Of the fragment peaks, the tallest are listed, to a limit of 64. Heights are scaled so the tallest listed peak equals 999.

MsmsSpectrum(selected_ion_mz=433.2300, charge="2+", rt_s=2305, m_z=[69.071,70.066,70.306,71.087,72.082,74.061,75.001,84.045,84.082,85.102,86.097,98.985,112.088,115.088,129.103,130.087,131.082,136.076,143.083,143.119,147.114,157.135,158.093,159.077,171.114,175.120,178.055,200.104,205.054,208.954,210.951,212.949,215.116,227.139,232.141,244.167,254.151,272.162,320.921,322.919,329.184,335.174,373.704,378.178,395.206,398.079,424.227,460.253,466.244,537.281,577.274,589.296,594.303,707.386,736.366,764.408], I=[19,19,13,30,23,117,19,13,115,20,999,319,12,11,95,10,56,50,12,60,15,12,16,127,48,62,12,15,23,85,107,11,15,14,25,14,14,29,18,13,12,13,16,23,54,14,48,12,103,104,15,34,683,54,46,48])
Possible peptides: {"TGIGAAYGR": 0.99}
Mods: none
Calculated mass: 864.4454 Da
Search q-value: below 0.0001
Residues whose order the peaks leave open: none
Assignments: 74.061 is a1+ | 86.097 is immonium L/I | 112.088 is immonium R-NH3 | 115.088 is int(AA-CO) | 131.082 is a2+ | 136.076 is immonium Y | 143.083 is int(AA) | 143.119 is int(GI-CO) | 158.093 is y1-NH3+ | 159.077 is b2+ | 171.114 is int(GI) | 175.120 is y1+ | 200.104 is int(GAA) | 215.116 is y2-NH3+ | 232.141 is y2+ | 244.167 is a3+ | 254.151 is b3-H2O+ | 272.162 is b3+ | 329.184 is b4+ | 378.178 is y3-NH3+ | 395.206 is y3+ | 424.227 is precursor-H2O++ | 466.244 is y4+ | 537.281 is y5+ | 577.274 is y6-NH3+ | 594.303 is y6+ | 707.386 is y7+ | 764.408 is y8+

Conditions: The protease used was trypsin. Recorded on Q Exactive.